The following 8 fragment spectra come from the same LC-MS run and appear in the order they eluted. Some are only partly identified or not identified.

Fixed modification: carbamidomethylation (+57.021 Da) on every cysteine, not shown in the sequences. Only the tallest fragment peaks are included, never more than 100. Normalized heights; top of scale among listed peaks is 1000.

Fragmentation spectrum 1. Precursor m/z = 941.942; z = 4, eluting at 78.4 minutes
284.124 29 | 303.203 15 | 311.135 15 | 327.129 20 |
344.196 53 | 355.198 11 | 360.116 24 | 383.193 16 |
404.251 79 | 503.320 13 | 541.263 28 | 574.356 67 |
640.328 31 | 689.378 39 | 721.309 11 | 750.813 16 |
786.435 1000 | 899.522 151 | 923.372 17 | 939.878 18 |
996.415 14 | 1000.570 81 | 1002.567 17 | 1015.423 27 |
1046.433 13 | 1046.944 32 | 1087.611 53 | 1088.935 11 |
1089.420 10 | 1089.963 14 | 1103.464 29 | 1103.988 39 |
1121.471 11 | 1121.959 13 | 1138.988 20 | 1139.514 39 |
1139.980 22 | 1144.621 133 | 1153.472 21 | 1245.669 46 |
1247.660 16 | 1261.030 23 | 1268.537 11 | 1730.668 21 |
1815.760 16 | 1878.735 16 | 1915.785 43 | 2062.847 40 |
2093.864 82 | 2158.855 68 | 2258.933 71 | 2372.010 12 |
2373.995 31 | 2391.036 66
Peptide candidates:
1. ITFPDM[Oxidation]WTNTCCSHPLNLANETGSTLPDAVTGVK selected as M+1, probability 75%
2. ITFPDM[Oxidation]WTN[Deamidated]TCCSHPLNLANETGSTLPDAVTGVK, probability 5%
3. ITFPDM[Oxidation]WTNTCCSHPLN[Deamidated]LANETGSTLPDAVTGVK, probability 5%
Taxon: Sordaria macrospora
Marked peaks, taking the likeliest candidate: 284.124 -> internal PDA, 303.203 -> y(3), 344.196 -> b(3)-H2O, 383.193 -> internal PDAV, 404.251 -> y(4), 503.320 -> y(5), 541.263 -> internal PDAVTG, 574.356 -> y(6), 689.378 -> y(7), 786.435 -> y(8), 899.522 -> y(9), 1000.570 -> y(10), 1046.433 -> b(17)++, 1046.944 -> b(17)++ M+1, 1144.621 -> y(12), 1245.669 -> y(13), 2372.010 -> b(20)-H2O

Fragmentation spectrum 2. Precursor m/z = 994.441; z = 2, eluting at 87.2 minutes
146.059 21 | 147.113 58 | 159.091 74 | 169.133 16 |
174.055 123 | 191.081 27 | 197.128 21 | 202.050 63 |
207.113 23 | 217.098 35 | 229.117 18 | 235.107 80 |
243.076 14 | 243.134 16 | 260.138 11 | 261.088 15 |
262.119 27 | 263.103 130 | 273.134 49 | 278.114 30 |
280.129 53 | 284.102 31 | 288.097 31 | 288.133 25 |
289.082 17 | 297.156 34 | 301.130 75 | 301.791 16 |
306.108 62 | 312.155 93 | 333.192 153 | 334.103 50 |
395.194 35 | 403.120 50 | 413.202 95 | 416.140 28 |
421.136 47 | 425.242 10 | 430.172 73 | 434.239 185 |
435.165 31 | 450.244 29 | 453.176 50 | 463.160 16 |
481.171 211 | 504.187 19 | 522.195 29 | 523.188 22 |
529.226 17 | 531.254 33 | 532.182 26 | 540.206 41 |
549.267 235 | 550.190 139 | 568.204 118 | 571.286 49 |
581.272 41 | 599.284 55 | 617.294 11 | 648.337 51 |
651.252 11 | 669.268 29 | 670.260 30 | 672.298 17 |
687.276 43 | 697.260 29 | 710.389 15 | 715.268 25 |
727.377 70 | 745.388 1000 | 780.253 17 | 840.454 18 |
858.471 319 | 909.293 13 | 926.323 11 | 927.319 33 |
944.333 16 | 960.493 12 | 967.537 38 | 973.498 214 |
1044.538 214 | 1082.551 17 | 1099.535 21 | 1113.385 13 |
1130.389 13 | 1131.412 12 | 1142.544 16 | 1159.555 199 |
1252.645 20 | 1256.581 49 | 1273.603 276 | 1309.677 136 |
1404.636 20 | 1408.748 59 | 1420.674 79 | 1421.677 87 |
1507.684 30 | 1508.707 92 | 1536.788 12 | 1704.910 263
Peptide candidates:
1. FDW[Dioxidation]SFNDADLPVDTWK, probability 90%
Mods: dioxidation on W3 | Chemical formula: C92H122N20O30 | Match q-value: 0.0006 | Taxon: Sordaria macrospora
Marked peaks: 147.113 -> y(1), 159.091 -> imm W, 169.133 -> internal PV-CO, 197.128 -> internal PV, 229.117 -> internal DL, 235.107 -> a(2), 260.138 -> internal TW-CO, 262.119 -> internal FN, 263.103 -> b(2), 278.114 -> internal W[Dioxidation]S-CO, 288.097 -> internal W[Dioxidation]S-H2O, 288.133 -> internal TW, 306.108 -> internal W[Dioxidation]S, 312.155 -> internal PVD, 333.192 -> y(2), 334.103 -> internal DW[Dioxidation], 413.202 -> internal PVDT, 416.140 -> internal NDAD, 421.136 -> internal DW[Dioxidation]S, 425.242 -> internal DLPV, 434.239 -> y(3), 453.176 -> a(3), 463.160 -> b(3)-H2O, 481.171 -> b(3), 531.254 -> y(4)-H2O, 540.206 -> a(4), 549.267 -> y(4), 550.190 -> b(4)-H2O, 568.204 -> b(4), 571.286 -> y(10)-H2O++, 599.284 -> internal PVDTW, 648.337 -> y(5), 687.276 -> a(5), 697.260 -> b(5)-H2O, 715.268 -> b(5), 727.377 -> y(6)-H2O, 745.388 -> y(6), 840.454 -> y(7)-H2O, 858.471 -> y(7), 926.323 -> b(7)-H2O, 927.319 -> b(7)-NH3, 944.333 -> b(7), 973.498 -> y(8), 1044.538 -> y(9), 1113.385 -> b(9)-NH3, 1142.544 -> y(10)-NH3, 1159.555 -> y(10), 1256.581 -> y(11)-NH3, 1273.603 -> y(11), 1420.674 -> y(12), 1421.677 -> y(12) M+1

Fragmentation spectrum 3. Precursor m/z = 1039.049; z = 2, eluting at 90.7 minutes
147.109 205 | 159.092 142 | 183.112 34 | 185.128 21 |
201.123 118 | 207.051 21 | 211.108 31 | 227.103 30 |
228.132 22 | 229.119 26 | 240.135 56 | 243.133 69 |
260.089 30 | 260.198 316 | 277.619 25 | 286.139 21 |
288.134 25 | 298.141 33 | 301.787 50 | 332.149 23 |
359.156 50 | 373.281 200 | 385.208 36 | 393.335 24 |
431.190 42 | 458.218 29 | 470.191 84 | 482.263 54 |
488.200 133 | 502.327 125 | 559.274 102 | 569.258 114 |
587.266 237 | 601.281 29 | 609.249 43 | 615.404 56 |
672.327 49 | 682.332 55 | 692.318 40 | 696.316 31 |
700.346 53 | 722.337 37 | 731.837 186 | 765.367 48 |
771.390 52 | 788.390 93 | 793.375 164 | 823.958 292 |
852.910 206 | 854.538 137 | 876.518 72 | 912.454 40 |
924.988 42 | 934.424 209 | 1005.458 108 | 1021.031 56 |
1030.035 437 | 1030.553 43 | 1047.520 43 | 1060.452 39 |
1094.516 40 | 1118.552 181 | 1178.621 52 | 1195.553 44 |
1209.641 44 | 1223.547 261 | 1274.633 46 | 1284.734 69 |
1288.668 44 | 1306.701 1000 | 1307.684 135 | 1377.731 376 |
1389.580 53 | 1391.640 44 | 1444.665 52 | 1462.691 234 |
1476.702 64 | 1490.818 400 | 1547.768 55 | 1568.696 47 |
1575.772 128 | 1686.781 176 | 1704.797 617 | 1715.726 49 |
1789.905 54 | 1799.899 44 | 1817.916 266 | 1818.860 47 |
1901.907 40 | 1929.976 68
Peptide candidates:
1. EVSDGVIAPGFEPAAIEILK plus a sodium ion in place of a proton (+21.982 Da), site not determined, probability 90%
Taxon: Sordaria macrospora
Marked peaks: 185.128 -> internal IA, 201.123 -> a(2), 211.108 -> b(2)-H2O, 229.119 -> b(2), 240.135 -> internal PAA, 243.133 -> internal IE, 260.089 -> internal SDG, 260.198 -> y(2), 298.141 -> b(3)-H2O, 359.156 -> internal VSDG, 373.281 -> y(3), 385.208 -> internal DGVI, 470.191 -> b(5)-H2O, 482.263 -> internal PAAIE, 488.200 -> b(5), 502.327 -> y(4), 559.274 -> a(6), 569.258 -> b(6)-H2O, 587.266 -> b(6), 615.404 -> y(5), 682.332 -> b(7)-H2O, 700.346 -> b(7), 771.390 -> b(8), 823.958 -> y(16)++, 854.538 -> y(8), 924.988 -> y(18)++, 1030.035 -> parent-H2O++, 1195.553 -> a(12), 1209.641 -> y(11), 1223.547 -> b(12), 1288.668 -> y(12)-H2O, 1306.701 -> y(12), 1377.731 -> y(13), 1391.640 -> b(14), 1444.665 -> b(15)-H2O, 1462.691 -> b(15), 1490.818 -> y(14), 1547.768 -> a(16), 1575.772 -> b(16), 1686.781 -> b(17)-H2O, 1704.797 -> b(17), 1789.905 -> a(18), 1799.899 -> b(18)-H2O, 1817.916 -> b(18)

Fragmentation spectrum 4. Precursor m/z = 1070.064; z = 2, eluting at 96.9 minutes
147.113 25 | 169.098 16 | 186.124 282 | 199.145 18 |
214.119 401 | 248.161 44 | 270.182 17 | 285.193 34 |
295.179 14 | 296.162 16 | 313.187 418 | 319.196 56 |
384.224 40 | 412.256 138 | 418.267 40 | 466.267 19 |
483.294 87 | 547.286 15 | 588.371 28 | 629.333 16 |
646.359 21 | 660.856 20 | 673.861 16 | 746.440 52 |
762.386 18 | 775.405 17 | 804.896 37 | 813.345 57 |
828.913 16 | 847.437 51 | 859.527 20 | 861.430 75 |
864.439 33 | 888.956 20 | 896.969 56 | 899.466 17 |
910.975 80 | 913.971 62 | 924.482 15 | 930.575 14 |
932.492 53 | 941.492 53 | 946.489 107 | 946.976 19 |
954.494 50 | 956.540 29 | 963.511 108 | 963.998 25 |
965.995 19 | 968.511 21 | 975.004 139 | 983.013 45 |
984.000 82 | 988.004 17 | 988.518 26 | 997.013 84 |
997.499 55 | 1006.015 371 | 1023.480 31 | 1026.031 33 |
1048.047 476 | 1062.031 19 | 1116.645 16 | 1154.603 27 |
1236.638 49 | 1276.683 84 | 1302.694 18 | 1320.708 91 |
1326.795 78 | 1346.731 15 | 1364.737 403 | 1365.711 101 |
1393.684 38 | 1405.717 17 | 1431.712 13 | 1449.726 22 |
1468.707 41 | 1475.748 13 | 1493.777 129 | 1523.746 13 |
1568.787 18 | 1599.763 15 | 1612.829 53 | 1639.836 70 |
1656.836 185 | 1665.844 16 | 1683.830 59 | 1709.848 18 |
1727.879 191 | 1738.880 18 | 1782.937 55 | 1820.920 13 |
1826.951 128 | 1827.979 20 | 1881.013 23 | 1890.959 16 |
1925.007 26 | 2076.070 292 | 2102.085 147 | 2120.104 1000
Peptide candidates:
1. NVVVAYEPIWAIGTGLVATK, carrying a calcium ion in place of two protons (+37.947 Da) at an undetermined site, probability 90%
Taxon: Sordaria macrospora
Marked peaks: 147.113 -> y(1), 186.124 -> a(2), 214.119 -> b(2), 248.161 -> y(2), 270.182 -> internal VVA, 285.193 -> a(3), 295.179 -> b(3)-H2O, 296.162 -> b(3)-NH3, 313.187 -> b(3), 319.196 -> y(3), 412.256 -> b(4), 418.267 -> y(4), 466.267 -> b(5)-NH3, 483.294 -> b(5), 588.371 -> y(6), 629.333 -> b(6)-NH3, 646.359 -> b(6), 746.440 -> y(8), 813.345 -> b(7), 828.913 -> y(15)++, 859.527 -> y(9), 864.439 -> y(16)++, 913.971 -> y(17)++, 954.494 -> y(18)-H2O++, 963.511 -> y(18)++, 1023.480 -> b(9), 1116.645 -> y(11), 1326.795 -> y(13), 1393.684 -> b(12), 1475.748 -> y(14)-H2O, 1493.777 -> y(14), 1656.836 -> y(15), 1709.848 -> y(16)-H2O, 1727.879 -> y(16), 1820.920 -> b(17), 1826.951 -> y(17)

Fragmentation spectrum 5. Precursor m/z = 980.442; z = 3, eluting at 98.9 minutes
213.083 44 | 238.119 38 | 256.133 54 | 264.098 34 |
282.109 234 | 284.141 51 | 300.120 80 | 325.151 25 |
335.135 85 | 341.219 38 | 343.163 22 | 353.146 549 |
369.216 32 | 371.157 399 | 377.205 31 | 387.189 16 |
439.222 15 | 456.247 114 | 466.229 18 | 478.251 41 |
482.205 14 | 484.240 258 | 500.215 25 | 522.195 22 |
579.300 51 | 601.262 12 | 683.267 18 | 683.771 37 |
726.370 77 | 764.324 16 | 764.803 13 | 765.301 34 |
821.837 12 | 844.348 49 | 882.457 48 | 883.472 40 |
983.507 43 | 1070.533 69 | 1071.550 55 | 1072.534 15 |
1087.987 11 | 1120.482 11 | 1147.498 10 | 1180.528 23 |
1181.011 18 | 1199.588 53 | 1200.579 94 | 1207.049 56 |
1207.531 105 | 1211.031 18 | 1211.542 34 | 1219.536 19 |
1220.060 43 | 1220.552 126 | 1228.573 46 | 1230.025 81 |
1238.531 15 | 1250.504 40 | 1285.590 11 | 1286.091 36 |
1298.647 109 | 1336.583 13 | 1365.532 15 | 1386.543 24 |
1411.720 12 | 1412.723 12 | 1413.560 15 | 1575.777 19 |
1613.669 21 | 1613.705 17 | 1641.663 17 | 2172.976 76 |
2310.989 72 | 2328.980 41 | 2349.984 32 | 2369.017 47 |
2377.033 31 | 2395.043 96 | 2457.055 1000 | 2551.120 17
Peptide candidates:
1. DPSAIPWSETGADYIVESTGVFTTTEK with a calcium ion in place of two protons (+37.947 Da); the site is not settled, probability 90%
Taxon: Sordaria macrospora
Marked peaks: 282.109 -> b(3)-H2O, 284.141 -> internal PW, 300.120 -> b(3), 343.163 -> a(4), 353.146 -> b(4)-H2O, 369.216 -> internal PSAI, 371.157 -> b(4), 377.205 -> y(3), 456.247 -> a(5), 466.229 -> b(5)-H2O, 478.251 -> y(4), 484.240 -> b(5), 579.300 -> y(5), 726.370 -> y(6), 882.457 -> y(8), 983.507 -> y(9), 1070.533 -> y(10), 1199.588 -> y(11), 1219.536 -> y(22)-H2O++, 1250.504 -> b(12), 1298.647 -> y(12), 1365.532 -> b(13), 1411.720 -> y(13), 1412.723 -> y(13) M+1, 1641.663 -> b(15), 2172.976 -> y(20)

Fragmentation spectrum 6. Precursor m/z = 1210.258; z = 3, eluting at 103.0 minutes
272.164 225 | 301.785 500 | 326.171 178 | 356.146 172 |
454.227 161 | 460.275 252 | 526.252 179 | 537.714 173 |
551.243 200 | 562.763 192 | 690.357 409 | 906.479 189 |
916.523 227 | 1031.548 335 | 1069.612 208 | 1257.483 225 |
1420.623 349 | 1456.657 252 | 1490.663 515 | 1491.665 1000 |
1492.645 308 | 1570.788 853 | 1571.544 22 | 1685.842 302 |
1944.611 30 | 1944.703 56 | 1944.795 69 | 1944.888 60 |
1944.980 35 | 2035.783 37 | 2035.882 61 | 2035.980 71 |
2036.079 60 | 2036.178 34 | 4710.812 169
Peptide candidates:
1. KYGQSAGN[Deamidated]VGDEGGVAPDIQNPEEALDLITEAIEK, probability 40%
2. KYGQ[Deamidated]SAGNVGDEGGVAPDIQNPEEALDLITEAIEK, probability 15%
These differ only in where the modification sits.
Marked peaks, taking the likeliest candidate: 326.171 -> internal PDI, 356.146 -> internal PEE, 454.227 -> internal PDIQ, 460.275 -> y(4), 690.357 -> y(6), 916.523 -> y(8), 1031.548 -> y(9), 1420.623 -> b(15), 1491.665 -> b(16), 1570.788 -> y(14), 1944.888 -> b(20)

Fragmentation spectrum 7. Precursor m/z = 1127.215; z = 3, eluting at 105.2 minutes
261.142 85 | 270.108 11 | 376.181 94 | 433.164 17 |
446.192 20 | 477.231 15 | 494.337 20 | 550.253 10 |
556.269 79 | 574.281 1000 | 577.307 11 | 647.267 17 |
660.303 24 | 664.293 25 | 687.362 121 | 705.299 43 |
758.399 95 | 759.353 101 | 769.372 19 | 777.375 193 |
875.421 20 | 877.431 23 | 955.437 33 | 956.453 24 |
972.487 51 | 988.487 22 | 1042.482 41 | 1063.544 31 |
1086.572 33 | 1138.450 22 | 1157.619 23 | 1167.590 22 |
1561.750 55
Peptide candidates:
1. EASYVNIPVIALCDADSPTEYVDVAIPTNN[Deamidated]K, probability 50%
2. EASYVNIPVIALCDADSPTEYVDVAIPTN[Deamidated]NK, probability 40%
These differ only in where the modification sits.
Taxon: Sordaria macrospora
Marked peaks, taking the likeliest candidate: 270.108 -> b(3)-H2O, 376.181 -> y(3), 433.164 -> b(4)-H2O, 477.231 -> y(4), 550.253 -> b(5), 556.269 -> y(5)-H2O, 574.281 -> y(5), 647.267 -> b(6)-NH3, 664.293 -> b(6), 687.362 -> y(6), 758.399 -> y(7), 759.353 -> b(7)-H2O, 777.375 -> b(7), 956.453 -> b(9)-NH3, 972.487 -> y(9), 1086.572 -> b(10), 1157.619 -> b(11), 1561.750 -> y(14)

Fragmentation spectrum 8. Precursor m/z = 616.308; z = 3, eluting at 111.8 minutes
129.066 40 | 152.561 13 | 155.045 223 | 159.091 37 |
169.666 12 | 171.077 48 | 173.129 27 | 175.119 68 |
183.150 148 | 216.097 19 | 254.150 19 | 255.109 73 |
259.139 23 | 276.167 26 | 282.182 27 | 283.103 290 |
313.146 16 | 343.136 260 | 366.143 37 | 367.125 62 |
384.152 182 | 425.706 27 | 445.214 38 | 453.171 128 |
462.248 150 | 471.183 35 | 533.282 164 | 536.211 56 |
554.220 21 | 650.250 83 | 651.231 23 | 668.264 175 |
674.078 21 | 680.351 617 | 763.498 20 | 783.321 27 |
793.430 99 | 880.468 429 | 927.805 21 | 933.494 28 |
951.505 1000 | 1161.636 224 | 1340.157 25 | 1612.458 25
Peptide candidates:
1. GN[Ammonia-loss]QTSTNPIASIFAWTR, probability 70%
Marked peaks: 155.045 -> b(2), 159.091 -> imm W, 175.119 -> y(1), 216.097 -> internal TN, 255.109 -> a(3), 259.139 -> y(2)-NH3, 276.167 -> y(2), 282.182 -> internal PIA, 283.103 -> b(3), 366.143 -> b(4)-H2O, 367.125 -> b(4)-NH3, 384.152 -> b(4), 445.214 -> y(3)-NH3, 453.171 -> b(5)-H2O, 462.248 -> y(3), 471.183 -> b(5), 533.282 -> y(4), 554.220 -> b(6)-H2O, 668.264 -> b(7)-H2O, 680.351 -> y(5), 783.321 -> b(8), 793.430 -> y(6), 880.468 -> y(7), 933.494 -> y(8)-H2O, 951.505 -> y(8), 1161.636 -> y(10)

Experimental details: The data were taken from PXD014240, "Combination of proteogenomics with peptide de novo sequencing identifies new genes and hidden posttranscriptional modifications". Origin (species): Sordaria macrospora. Digest: trypsin.